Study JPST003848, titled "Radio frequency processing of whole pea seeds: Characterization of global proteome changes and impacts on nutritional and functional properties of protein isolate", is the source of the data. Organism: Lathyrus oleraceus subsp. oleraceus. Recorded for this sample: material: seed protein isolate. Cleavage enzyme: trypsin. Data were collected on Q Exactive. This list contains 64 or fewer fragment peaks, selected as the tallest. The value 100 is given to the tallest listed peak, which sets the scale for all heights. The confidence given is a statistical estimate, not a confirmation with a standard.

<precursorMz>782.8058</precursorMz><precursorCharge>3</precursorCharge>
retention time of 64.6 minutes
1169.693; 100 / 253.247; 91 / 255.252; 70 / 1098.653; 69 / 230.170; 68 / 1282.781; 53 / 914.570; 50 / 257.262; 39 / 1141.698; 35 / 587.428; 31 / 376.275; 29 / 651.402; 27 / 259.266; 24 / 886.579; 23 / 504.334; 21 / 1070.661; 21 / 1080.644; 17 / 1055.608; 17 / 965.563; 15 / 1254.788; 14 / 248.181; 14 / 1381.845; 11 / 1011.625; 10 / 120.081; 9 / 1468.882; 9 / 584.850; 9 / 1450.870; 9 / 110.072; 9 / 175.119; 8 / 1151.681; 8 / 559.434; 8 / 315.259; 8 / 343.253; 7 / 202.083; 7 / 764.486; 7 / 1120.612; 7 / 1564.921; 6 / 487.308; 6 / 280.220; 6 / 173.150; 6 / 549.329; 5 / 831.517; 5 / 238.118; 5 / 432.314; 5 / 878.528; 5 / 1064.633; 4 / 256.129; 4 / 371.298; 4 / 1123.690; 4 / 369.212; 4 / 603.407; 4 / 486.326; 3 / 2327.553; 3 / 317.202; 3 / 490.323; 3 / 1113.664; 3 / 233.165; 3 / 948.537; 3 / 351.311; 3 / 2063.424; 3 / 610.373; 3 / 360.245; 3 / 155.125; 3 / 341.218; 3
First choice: (+229.16)-K(+229.16)PTEPSALVSNLFQK(+229.16) - 99%
Molecular formula: C99[13C]12H183N22[15N]3O29 | Theoretical neutral mass: 2345.3927 Da | Mass error: +1.2 ppm | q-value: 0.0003 | Precursor neutral mass: 2345.396 Da | Order taken from the database: P2-E4
Ions assigned: 120.081: imm(F), 202.083: internal SN, 230.170: whole tag, 238.118: internal PSA-18, 256.129: internal PSA, 369.212: internal PSAL, 376.275: y1, 486.326: y2-18, 487.308: y2-17, 504.334: y2, 559.434: a1, 587.428: b1, 651.402: y3, 764.486: y4, 878.528: y5, 886.579: a4, 914.570: b4, 948.537: y6-17, 965.563: y6, 1011.625: b5, 1064.633: y7, 1070.661: a6, 1080.644: b6-18, 1098.653: b6, 1141.698: a7, 1151.681: b7-18, 1169.693: b7, 1254.788: a8, 1282.781: b8, 1381.845: b9, 1450.870: b10-18, 1468.882: b10, 1564.921: b11-18